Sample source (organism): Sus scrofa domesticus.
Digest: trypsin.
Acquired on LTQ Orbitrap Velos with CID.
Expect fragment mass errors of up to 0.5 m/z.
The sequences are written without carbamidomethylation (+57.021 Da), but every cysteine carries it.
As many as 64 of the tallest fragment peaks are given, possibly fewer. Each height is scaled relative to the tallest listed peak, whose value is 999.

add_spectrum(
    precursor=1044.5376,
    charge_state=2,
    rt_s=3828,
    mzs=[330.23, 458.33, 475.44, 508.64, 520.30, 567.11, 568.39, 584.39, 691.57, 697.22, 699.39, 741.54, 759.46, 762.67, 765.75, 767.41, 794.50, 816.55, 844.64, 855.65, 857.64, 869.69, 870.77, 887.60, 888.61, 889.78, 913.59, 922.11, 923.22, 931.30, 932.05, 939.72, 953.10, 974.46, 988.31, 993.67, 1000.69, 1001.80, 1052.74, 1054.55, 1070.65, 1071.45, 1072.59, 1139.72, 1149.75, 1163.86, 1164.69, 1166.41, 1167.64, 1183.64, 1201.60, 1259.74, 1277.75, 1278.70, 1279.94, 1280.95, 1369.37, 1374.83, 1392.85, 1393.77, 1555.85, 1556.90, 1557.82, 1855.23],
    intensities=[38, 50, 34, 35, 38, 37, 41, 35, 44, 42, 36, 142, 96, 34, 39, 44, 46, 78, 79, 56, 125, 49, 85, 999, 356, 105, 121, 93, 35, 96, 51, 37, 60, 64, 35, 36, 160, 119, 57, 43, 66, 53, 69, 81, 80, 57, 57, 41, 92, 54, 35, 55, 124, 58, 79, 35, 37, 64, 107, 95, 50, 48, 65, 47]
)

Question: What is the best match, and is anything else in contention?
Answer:
1) INFGTYDNYIPVSELSKK	0.99

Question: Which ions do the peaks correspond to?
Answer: 458.33: y4-NH3; 475.44: y4; 691.57: y6; 697.22: y12(2+); 794.50: b7-NH3; 857.64: y15(2+); 869.69: y8-H2O; 887.60: y8; 888.61: y8 M+1; 922.11: y16-H2O(2+); 931.30: y16(2+); 988.31: y17(2+); 1000.69: y9; 1001.80: y9 M+1; 1070.65: b9-H2O; 1163.86: y10; 1183.64: b10-H2O; 1201.60: b10; 1259.74: y11-H2O; 1277.75: y11; 1278.70: y11 M+1; 1374.83: y12-H2O; 1392.85: y12; 1393.77: y12 M+1; 1555.85: y13; 1556.90: y13 M+1

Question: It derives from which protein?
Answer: Cylicin N-terminal domain-containing protein (A0A4X1VEE8), residues 9 to 26.

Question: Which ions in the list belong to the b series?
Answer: b10.